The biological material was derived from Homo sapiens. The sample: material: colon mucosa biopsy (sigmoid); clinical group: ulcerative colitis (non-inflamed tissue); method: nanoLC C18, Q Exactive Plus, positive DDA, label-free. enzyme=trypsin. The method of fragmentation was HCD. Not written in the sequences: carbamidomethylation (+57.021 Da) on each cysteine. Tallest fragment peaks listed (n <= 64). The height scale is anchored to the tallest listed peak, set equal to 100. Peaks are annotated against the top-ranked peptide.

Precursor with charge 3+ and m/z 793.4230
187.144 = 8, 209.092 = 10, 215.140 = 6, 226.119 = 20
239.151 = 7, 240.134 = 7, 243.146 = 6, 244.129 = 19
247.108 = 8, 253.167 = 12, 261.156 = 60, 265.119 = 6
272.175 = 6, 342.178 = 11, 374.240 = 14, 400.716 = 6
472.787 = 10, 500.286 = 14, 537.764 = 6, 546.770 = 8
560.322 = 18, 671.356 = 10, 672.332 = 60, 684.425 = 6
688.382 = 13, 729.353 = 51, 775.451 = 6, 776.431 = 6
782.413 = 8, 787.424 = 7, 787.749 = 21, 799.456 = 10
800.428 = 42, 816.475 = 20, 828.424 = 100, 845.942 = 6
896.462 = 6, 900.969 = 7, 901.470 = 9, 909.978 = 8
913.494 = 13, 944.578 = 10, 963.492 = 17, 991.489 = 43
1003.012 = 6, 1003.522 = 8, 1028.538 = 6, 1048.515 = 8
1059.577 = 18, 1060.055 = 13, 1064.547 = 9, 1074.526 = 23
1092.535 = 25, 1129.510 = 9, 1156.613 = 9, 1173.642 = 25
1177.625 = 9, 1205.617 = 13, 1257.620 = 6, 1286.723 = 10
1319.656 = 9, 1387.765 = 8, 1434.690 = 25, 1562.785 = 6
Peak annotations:
- 261.156: y2+
- 374.240: y3+
- 560.322: y4+
- 688.382: y5+
- 816.475: y6+
- 944.578: y7+
- 472.787: y7++
- 1173.642: y9+
- 1286.723: y10+
- 1387.765: y11+
- 500.286: b4+
- 672.332: b6+
- 729.353: b7+
- 828.424: b8+
- 991.489: b9+
- 1092.535: b10+
- 546.770: b10++
- 1205.617: b11+
- 1319.656: b12+
- 1434.690: b13+
- 1562.785: b14+
- 845.942: b15++
- 909.978: b16++
- 1003.012: b17++
- 243.146: y2-H2O+
- 244.129: y2-NH3+
- 671.356: y5-NH3+
- 799.456: y6-NH3+
- 1156.613: y9-NH3+
- 253.167: b2-NH3+
- 1074.526: b10-H2O+
- 537.764: b10-H2O++
- 900.969: b16-H2O++
- 800.428: a8+
- 963.492: a9+
- 1177.625: a11+
- 787.424: precursor-H2O+++
- 787.749: precursor-NH3+++
- 187.144: int(TL-CO)
- 215.140: int(TL)
- 247.108: int(YT-H2O)
- 265.119: int(YT)
- 901.470: b16-H2O++ 13C
- 1003.522: b17++ 13C
Best hit: LRTEGDGVYTLNDKKQWINK [99%]
Molecular formula: C105H168N30O33; Error: +3.4 ppm; Matched intensity: 82%; Cleavages seen: 14 of 19; Order taken from the database: L1-E4, G5-D6, N19-K20